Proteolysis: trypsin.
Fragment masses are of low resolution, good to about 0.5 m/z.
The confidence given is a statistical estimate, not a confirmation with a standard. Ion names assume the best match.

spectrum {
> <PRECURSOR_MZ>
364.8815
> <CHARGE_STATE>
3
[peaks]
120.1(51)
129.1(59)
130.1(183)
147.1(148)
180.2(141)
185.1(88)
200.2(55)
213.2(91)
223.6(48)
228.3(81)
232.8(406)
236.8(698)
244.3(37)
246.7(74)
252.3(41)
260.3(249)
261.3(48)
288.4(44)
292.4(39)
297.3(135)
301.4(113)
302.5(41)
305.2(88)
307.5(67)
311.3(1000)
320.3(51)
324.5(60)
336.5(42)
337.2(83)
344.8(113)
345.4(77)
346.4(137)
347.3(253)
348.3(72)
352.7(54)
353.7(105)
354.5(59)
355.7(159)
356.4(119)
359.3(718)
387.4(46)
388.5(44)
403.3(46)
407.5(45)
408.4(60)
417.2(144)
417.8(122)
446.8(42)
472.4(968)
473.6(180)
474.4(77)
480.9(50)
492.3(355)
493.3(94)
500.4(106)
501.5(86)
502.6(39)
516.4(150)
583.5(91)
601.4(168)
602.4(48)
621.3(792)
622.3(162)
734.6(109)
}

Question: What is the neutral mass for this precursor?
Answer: (m/z − 1.00728) × 3 = 1091.623 Da.

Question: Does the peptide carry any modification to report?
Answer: Nope.

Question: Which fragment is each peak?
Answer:
y1	147.1
y2	260.3
y3	359.3
y3++	180.2
y5	601.4
y5++	301.4
y6++	344.8
b4	492.3
b4++	246.7
b6	734.6
b7++	417.2
y1-NH3	130.1
y5-H2O	583.5
immonium F	120.1
b4 M+1	493.3
y5 M+1	602.4

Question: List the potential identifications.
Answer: EFKSIEVLK [good]; else EFKSEIVLK [speculative]